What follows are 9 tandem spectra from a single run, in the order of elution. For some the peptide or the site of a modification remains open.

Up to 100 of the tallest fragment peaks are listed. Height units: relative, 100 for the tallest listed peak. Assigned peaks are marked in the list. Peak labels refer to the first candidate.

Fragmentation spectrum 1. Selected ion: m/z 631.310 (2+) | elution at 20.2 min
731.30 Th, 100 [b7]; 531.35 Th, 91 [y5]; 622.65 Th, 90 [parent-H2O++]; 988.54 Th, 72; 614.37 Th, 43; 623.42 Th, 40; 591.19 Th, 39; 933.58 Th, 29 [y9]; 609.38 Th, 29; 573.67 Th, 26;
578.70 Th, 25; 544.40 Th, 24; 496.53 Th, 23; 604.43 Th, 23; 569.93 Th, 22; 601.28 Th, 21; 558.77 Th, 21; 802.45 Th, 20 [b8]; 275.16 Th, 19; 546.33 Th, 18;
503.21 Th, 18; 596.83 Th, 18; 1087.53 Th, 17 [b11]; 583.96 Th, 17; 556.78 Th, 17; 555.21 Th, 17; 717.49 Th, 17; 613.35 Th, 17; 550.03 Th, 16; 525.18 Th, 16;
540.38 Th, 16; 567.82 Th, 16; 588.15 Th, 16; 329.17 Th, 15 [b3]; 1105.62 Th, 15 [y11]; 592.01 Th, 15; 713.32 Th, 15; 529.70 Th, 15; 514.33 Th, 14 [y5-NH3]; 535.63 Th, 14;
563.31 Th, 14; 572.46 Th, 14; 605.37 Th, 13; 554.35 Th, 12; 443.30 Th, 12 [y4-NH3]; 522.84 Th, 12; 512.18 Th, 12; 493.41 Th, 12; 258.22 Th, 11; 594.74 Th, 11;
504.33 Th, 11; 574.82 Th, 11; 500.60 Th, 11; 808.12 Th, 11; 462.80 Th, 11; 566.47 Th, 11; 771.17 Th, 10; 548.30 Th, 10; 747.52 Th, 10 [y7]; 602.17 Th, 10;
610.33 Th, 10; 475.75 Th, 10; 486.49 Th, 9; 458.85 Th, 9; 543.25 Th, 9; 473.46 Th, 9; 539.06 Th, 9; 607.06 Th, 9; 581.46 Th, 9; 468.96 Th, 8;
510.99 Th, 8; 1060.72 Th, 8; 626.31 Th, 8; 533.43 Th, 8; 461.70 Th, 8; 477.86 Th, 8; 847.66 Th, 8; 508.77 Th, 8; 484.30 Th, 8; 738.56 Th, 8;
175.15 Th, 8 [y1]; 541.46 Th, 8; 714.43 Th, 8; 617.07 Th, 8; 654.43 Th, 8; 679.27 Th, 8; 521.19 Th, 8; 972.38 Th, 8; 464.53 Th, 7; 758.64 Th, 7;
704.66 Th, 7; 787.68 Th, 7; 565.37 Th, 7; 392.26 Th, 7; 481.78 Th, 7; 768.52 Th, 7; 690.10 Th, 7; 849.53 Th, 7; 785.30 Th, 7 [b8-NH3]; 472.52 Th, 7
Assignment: RGDSVTDAPTSR
Confidence in the match: 95%

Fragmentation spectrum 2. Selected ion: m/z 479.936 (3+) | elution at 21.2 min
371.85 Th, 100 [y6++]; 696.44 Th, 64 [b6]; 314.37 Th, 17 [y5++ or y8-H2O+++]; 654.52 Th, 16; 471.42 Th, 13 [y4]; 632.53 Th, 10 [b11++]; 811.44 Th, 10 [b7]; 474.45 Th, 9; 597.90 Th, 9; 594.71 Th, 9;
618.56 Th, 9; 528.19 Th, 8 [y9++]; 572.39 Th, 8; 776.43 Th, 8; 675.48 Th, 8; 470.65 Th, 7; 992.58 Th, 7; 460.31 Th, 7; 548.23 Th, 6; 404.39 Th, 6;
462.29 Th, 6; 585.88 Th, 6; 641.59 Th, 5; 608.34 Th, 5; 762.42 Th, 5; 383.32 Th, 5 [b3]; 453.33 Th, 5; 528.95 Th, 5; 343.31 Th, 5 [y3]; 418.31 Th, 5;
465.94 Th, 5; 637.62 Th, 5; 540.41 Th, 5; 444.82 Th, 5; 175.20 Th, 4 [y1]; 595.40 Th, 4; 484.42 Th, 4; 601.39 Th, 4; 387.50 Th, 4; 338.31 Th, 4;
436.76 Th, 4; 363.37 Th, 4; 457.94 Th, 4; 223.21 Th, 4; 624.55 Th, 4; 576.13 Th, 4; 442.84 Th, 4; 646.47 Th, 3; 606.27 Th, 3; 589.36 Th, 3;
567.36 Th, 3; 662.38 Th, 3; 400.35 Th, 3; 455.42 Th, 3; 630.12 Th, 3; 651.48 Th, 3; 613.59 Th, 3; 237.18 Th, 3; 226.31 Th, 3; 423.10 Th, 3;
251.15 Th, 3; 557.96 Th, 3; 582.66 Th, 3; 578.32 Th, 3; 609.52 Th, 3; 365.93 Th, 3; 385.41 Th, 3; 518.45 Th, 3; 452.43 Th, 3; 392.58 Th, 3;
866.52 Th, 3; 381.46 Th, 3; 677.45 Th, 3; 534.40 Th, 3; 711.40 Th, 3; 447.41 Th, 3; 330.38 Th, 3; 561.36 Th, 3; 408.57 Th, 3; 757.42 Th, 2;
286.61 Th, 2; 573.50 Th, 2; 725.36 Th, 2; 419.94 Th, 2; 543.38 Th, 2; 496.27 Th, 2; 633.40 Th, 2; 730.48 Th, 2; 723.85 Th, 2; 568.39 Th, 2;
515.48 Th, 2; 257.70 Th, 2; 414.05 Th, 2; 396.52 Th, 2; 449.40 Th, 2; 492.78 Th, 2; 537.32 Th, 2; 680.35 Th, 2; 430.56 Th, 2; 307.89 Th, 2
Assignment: ILRPTDDRQPAR
Confidence in the match: 95%

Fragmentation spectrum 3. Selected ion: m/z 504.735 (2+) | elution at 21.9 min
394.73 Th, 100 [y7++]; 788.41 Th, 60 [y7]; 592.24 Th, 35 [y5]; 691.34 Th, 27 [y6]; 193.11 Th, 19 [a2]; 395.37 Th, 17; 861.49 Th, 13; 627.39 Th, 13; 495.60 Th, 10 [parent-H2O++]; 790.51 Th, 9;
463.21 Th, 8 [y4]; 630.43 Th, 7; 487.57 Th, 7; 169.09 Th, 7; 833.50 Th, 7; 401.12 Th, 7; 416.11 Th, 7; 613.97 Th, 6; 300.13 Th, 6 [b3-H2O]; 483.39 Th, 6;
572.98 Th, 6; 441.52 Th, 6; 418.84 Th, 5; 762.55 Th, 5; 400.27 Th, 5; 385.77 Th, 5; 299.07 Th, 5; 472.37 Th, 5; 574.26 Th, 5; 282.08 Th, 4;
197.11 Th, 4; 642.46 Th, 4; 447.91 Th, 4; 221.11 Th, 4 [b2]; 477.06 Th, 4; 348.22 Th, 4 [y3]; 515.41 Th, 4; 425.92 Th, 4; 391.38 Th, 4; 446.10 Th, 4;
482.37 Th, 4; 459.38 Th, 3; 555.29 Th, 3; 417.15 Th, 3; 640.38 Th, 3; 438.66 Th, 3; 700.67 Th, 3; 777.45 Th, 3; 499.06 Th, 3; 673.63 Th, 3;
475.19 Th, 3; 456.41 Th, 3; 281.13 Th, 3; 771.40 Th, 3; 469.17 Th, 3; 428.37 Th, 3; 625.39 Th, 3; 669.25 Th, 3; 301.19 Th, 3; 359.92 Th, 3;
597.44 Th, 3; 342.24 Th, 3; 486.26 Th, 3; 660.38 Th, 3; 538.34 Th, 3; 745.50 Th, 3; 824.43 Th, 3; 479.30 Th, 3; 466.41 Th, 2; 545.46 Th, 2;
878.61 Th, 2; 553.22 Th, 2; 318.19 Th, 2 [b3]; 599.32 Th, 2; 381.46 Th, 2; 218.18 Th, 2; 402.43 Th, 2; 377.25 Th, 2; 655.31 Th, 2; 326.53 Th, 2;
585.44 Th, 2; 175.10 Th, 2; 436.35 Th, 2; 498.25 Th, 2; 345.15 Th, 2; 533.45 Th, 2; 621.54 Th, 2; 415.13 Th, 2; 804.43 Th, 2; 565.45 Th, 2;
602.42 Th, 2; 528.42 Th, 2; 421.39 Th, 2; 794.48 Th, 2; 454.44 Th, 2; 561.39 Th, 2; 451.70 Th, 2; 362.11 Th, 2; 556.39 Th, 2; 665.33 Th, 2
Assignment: GYPVEDNSK
Confidence in the match: 90%

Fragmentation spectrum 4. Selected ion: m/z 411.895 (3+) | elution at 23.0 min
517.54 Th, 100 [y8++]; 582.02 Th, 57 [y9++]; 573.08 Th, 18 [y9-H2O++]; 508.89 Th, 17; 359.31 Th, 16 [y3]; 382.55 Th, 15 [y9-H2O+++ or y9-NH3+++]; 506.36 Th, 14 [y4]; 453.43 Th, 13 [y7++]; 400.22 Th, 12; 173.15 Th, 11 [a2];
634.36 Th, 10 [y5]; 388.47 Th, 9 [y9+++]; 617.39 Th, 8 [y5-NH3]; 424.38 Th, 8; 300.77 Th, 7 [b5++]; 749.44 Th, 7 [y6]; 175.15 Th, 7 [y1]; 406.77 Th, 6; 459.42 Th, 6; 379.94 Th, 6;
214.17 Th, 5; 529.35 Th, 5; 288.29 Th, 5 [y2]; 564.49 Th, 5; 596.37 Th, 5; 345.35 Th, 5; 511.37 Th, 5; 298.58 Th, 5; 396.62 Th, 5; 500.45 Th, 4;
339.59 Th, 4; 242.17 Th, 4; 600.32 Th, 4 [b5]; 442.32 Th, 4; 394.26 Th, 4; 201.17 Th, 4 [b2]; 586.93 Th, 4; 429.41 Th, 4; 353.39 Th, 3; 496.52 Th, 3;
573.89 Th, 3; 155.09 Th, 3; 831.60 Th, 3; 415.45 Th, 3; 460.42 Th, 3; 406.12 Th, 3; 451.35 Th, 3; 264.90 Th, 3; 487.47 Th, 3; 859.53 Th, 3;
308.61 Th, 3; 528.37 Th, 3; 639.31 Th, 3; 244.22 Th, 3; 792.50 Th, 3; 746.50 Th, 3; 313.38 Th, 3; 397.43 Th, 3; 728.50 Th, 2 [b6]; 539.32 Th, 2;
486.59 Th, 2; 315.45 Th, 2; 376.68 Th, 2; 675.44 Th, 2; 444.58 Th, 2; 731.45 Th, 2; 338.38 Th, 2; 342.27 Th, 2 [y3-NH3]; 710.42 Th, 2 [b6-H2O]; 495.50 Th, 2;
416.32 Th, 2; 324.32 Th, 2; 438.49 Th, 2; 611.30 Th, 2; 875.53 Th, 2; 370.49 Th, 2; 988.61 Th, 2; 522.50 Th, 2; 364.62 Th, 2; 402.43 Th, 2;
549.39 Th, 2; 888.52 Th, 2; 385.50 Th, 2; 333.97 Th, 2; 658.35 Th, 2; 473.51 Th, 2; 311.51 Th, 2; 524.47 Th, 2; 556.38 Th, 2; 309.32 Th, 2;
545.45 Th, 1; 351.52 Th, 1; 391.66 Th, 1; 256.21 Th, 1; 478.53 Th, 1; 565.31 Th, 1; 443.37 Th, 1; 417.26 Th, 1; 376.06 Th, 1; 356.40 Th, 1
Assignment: AEKRDQFAIR
Confidence in the match: 99%

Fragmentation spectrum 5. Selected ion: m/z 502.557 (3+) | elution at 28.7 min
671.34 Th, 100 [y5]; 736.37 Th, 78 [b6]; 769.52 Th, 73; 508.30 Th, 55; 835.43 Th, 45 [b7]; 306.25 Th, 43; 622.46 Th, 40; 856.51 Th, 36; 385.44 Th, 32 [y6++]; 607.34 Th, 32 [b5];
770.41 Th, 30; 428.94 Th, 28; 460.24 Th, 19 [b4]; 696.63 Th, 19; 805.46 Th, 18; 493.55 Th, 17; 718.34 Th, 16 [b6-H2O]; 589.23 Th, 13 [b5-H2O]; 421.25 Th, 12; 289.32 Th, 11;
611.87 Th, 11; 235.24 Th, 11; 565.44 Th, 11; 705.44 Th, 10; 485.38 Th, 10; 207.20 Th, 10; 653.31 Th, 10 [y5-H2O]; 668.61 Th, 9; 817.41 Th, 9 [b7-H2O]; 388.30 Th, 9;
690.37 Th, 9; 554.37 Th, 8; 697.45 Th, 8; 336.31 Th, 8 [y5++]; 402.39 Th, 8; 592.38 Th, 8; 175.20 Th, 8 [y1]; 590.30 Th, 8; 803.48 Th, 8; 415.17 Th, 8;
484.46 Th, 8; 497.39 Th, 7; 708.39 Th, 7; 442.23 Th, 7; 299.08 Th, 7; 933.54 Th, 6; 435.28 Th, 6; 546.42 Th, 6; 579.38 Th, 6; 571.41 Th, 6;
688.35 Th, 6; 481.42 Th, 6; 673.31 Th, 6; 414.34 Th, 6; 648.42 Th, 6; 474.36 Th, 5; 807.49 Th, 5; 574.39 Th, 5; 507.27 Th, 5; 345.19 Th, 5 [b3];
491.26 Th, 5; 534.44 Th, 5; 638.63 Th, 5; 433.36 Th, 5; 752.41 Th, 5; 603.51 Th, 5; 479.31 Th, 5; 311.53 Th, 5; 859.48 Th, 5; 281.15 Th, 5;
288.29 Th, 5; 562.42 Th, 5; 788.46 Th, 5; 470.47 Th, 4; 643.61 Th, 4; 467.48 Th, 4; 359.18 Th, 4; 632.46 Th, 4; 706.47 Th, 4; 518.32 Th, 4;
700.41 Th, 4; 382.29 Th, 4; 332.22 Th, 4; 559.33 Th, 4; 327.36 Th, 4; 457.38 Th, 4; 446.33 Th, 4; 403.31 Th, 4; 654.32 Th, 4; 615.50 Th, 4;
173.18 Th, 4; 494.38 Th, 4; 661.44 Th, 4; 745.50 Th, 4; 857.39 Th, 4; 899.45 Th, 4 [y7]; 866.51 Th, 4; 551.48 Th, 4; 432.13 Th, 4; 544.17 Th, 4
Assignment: KTDDFEVFSDM(ox)R
Confidence in the match: 95%

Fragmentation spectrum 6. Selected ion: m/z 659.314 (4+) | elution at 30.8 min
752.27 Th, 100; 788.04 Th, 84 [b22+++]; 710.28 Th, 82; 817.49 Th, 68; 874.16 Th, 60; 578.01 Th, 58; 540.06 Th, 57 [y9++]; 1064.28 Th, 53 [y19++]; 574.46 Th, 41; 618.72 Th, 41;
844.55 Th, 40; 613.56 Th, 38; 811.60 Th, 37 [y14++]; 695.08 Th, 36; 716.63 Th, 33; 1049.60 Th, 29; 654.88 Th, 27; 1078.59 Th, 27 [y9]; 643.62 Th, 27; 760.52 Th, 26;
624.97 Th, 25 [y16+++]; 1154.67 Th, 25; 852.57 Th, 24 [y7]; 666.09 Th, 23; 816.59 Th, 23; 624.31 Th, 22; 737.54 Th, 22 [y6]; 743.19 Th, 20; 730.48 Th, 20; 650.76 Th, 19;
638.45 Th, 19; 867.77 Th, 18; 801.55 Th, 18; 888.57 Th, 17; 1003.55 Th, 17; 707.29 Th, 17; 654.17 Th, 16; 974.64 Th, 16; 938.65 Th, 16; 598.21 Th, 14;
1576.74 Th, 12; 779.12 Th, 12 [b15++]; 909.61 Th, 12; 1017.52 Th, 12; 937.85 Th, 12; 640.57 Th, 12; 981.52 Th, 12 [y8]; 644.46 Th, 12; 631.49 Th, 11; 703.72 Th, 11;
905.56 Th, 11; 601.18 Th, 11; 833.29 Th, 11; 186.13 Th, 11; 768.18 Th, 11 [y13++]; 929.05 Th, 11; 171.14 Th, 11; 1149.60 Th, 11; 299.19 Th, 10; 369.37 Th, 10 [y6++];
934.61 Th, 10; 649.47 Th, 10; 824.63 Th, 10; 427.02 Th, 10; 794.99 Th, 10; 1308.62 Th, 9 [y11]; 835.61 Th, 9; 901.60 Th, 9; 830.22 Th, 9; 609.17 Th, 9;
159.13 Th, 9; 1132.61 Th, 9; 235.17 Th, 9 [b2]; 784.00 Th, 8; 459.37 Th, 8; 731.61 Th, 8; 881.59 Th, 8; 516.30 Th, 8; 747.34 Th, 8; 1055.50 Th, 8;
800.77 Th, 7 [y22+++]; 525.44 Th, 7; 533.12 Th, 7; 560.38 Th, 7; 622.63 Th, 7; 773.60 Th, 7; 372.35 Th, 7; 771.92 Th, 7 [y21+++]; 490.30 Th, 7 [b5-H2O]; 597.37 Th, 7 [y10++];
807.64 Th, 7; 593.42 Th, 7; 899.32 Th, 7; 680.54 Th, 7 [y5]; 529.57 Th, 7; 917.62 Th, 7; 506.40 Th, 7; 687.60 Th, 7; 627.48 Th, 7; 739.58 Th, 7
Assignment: M(ox)SSSVPASHISLLDDPEDGYDKVR
Confidence in the match: 99%

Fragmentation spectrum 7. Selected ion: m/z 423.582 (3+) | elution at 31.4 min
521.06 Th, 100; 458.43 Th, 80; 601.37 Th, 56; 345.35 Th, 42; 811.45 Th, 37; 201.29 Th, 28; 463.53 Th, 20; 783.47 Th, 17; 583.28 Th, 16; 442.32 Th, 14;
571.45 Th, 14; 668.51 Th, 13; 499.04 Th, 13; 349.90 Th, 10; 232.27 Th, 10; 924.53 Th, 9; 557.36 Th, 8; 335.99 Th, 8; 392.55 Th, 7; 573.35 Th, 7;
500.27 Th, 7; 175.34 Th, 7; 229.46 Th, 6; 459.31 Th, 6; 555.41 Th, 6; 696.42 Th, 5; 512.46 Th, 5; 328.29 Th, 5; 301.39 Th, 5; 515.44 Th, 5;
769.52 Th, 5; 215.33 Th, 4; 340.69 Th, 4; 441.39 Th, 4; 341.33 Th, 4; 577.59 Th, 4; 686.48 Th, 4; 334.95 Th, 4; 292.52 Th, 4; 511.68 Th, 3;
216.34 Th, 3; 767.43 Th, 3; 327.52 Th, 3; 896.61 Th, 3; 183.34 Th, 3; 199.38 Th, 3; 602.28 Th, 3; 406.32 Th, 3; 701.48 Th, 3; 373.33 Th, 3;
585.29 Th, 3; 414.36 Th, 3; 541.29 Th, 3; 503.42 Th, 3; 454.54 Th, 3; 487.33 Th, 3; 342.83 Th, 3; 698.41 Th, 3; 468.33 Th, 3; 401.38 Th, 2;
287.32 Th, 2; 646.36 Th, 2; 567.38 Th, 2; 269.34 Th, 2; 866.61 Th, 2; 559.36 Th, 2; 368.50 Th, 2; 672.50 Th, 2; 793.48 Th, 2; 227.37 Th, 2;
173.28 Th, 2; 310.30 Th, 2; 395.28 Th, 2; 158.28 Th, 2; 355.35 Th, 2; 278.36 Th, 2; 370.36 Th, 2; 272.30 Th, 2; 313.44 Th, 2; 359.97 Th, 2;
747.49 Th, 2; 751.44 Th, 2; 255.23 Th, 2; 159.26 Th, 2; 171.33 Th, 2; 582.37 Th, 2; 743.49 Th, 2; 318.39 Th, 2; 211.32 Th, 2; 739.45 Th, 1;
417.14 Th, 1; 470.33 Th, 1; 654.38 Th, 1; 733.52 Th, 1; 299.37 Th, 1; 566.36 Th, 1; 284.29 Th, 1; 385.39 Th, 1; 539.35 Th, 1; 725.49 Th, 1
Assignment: no peptide assigned

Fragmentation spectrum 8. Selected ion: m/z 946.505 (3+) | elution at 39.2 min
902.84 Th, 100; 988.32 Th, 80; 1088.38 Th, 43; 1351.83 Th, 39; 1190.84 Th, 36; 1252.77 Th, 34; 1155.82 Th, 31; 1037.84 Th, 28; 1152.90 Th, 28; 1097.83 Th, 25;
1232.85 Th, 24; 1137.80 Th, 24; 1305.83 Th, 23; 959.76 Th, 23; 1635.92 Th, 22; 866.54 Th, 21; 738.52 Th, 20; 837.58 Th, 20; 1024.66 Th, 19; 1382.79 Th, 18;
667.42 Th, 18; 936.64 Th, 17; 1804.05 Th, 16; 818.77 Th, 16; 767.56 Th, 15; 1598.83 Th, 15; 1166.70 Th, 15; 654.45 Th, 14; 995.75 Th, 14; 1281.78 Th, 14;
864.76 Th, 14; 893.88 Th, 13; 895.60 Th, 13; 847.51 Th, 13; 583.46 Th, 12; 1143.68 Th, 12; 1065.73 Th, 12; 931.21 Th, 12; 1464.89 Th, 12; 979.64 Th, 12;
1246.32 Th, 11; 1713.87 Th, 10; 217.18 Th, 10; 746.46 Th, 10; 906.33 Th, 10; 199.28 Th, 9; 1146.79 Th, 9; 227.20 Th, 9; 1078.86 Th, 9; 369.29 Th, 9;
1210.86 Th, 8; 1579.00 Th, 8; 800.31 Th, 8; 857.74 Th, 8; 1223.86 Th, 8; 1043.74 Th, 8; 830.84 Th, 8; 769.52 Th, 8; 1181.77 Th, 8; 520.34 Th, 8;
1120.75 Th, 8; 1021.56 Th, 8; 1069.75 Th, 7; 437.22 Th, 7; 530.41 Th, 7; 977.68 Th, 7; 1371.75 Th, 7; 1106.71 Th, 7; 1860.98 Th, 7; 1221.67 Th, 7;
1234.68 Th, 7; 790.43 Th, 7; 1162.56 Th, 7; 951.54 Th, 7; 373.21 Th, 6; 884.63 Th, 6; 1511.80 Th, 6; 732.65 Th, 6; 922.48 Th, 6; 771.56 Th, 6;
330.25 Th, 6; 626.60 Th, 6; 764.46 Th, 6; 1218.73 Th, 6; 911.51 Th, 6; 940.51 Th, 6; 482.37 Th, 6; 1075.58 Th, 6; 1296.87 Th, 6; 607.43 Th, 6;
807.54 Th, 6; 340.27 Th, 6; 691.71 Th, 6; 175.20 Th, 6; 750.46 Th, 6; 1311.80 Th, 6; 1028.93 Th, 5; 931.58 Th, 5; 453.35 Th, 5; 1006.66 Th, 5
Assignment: no peptide assigned

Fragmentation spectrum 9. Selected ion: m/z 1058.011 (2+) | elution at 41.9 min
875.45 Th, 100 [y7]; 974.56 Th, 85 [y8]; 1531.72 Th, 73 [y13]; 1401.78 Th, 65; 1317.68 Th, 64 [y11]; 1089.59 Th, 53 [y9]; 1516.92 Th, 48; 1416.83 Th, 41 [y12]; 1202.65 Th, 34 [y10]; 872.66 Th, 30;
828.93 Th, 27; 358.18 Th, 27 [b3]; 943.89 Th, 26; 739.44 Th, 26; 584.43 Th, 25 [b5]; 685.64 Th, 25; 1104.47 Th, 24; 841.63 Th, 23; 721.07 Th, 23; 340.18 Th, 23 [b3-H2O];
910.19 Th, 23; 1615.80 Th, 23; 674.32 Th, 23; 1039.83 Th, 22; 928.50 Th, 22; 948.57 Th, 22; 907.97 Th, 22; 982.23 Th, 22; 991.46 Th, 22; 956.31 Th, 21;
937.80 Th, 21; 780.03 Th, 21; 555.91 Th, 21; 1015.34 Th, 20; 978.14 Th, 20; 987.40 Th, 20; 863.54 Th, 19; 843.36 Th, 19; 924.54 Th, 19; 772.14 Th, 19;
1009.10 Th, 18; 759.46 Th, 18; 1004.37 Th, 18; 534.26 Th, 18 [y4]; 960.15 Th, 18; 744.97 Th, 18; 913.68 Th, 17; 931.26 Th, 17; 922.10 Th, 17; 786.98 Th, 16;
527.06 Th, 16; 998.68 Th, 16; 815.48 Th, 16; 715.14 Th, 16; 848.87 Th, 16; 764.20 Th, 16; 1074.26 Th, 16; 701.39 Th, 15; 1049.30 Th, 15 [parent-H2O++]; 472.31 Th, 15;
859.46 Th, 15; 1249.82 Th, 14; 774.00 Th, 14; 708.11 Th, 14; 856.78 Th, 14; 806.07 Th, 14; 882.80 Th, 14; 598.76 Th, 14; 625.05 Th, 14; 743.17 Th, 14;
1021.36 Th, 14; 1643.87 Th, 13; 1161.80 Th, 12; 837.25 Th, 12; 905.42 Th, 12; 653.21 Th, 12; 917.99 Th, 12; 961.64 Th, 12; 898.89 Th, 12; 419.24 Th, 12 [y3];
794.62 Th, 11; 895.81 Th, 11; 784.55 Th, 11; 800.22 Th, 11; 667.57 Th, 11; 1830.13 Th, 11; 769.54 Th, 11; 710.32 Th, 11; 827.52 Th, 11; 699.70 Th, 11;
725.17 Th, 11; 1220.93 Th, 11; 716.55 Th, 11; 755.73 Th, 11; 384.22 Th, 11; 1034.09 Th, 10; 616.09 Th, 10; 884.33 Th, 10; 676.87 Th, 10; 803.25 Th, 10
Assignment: ELDLLDVDLDVPEDDFPR
Confidence in the match: 99%

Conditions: Cleavage enzyme: trypsin. The mass spectrometer was Orbitrap Fusion Lumos. Low-resolution MS/MS; allow 0.5 m/z on fragment masses.